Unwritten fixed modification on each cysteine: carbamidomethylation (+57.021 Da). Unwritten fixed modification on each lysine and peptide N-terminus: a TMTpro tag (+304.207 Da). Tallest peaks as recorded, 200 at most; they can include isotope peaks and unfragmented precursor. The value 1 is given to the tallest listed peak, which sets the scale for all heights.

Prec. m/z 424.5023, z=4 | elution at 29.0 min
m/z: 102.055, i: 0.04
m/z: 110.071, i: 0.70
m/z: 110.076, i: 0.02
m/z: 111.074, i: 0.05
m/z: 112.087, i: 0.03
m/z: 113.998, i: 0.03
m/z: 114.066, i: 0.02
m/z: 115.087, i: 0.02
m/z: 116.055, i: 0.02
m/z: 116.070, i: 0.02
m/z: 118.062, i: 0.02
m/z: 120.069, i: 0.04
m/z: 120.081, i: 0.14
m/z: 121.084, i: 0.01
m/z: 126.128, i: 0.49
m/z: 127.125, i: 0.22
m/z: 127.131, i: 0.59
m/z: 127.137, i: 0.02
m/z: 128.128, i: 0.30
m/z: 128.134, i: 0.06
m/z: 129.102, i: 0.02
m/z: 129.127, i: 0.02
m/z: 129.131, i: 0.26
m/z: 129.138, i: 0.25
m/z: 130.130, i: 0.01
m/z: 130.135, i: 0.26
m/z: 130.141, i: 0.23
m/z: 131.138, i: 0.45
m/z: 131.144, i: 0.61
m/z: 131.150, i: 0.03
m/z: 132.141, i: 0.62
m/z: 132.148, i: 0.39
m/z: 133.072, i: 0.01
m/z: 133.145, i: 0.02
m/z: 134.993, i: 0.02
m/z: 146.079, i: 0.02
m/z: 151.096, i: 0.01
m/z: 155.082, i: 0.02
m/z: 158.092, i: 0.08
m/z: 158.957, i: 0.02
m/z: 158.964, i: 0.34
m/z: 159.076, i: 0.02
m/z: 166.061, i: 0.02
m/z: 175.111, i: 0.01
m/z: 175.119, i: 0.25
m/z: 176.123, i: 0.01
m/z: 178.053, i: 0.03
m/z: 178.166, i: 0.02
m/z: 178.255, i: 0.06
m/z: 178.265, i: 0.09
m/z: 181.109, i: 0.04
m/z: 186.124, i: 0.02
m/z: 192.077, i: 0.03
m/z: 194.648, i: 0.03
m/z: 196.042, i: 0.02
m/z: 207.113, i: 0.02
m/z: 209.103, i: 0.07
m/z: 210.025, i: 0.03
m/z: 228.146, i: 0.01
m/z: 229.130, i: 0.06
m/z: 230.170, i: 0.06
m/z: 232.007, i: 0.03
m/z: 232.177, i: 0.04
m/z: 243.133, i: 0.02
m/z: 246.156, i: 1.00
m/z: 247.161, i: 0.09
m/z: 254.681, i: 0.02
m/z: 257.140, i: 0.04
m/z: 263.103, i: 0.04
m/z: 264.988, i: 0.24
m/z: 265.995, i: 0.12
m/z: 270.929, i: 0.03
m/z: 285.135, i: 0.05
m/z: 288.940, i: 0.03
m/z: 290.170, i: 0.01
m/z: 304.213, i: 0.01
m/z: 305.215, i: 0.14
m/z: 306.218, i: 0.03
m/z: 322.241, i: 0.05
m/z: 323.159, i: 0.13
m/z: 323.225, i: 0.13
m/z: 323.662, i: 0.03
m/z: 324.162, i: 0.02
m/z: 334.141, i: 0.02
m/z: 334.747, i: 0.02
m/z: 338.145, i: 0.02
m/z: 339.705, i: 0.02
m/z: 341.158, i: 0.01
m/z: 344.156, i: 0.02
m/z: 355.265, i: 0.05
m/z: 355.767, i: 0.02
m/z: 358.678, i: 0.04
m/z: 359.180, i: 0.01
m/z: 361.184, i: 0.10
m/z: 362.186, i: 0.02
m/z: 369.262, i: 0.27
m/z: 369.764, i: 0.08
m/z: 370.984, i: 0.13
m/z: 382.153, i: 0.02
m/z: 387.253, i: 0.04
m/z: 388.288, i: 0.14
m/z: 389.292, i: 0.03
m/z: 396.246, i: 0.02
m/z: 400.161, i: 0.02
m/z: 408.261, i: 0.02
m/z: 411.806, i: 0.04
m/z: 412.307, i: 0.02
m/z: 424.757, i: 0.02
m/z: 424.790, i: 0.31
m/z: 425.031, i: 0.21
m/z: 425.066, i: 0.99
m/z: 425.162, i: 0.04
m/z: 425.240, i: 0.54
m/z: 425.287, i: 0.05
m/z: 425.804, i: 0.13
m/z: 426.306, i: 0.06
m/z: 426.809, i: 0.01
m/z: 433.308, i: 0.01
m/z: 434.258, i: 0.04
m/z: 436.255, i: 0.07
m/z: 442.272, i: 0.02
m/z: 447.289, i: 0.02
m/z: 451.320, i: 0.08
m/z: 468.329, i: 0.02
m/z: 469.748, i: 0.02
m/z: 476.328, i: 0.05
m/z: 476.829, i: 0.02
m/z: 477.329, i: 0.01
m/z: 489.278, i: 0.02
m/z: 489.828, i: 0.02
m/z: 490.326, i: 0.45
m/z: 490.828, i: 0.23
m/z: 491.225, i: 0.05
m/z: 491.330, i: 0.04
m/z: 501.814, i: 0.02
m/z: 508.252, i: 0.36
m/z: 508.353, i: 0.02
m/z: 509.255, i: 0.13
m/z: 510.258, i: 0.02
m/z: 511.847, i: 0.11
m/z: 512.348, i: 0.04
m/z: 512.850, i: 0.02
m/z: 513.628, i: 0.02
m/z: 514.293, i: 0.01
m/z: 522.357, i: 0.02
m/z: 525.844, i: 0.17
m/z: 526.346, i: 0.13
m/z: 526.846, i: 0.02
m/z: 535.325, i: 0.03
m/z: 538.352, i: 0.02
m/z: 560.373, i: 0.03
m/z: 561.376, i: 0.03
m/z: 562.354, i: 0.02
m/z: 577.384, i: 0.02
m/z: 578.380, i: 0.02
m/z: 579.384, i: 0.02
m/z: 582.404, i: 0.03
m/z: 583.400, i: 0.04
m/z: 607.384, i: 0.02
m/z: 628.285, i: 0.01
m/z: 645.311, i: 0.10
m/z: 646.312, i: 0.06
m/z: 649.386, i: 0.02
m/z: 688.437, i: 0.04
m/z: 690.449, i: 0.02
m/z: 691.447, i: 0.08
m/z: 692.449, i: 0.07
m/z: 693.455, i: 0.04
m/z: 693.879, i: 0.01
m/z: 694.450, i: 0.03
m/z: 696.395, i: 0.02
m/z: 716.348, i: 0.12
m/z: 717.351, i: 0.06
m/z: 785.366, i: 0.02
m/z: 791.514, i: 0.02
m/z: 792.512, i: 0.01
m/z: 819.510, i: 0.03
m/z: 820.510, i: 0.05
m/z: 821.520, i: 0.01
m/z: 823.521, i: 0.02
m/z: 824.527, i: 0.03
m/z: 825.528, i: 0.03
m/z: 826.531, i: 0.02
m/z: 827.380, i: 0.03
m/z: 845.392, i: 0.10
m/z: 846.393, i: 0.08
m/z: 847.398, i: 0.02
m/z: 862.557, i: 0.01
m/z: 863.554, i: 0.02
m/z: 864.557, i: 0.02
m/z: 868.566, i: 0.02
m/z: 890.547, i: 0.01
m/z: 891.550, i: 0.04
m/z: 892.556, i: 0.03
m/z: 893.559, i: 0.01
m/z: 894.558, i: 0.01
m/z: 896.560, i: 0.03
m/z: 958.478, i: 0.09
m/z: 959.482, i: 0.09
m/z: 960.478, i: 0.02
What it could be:
- KIEAHFDAR, 99%
Mods: only the fixed ones
Calculated monoisotopic mass: 1693.9761 Da
Share of listed intensity explained: 63%
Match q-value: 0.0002
Protein match: Titin (Ttn, A2ASS6)
Measured neutral mass: 1693.980 Da
Stretches of unproven order: none
Identified fragments: immonium E 102.06, immonium H 110.07, immonium H+i 111.07, immonium R-NH3 112.09, immonium F 120.08, immonium F+i 121.08, tag reporter 126.13, tag reporter 127.13, tag reporter 127.13, tag reporter 127.14, tag reporter 128.13, tag reporter 128.13, tag reporter 129.13, tag reporter 129.13, tag reporter 129.14, tag reporter 130.13, tag reporter 130.14, tag reporter 130.14, tag reporter 131.14, tag reporter 131.14, tag reporter 131.15, tag reporter 132.14, tag reporter 132.15, tag reporter 133.15, y1-NH3 158.09, y1 175.12, y1+i 176.12, int. AH-CO 181.11, int. AH 209.10, y2-H2O 228.15, y2-NH3 229.13, int. IE 243.13, y2 246.16, y2+i 247.16, int. HF-CO 257.14, int. FD 263.10, int. HF 285.14, tag ion 305.22, tag ion+i 306.22, y5^2 323.16, y5^2+i 323.66, y5^2+2i 324.16, int. FDA 334.14, int. EAH 338.15, y3-NH3 344.16, y6^2 358.68, y6^2+i 359.18, y3 361.18, y3+i 362.19, b1^2 369.26, b1^2+i 369.76, int. HFD 400.16, b3^2 490.33, b3^2+i 490.83, y4-NH3 491.23, b3^2+2i 491.33, y4 508.25, y4+i 509.26, y4+2i 510.26, b4^2 525.84, b4^2+i 526.35, b4^2+2i 526.85, y5-NH3 628.29, y5 645.31, y5+i 646.31, y6 716.35, y6+i 717.35, y7-H2O 827.38, y7 845.39, y7+i 846.39, y7+2i 847.40, y8 958.48, y8+i 959.48, y8+2i 960.48

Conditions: Derived from Mus musculus. The sample: material: heart. Peptides were produced with trypsin as the protease. Instrument = Orbitrap Fusion Lumos; fragmentation = HCD.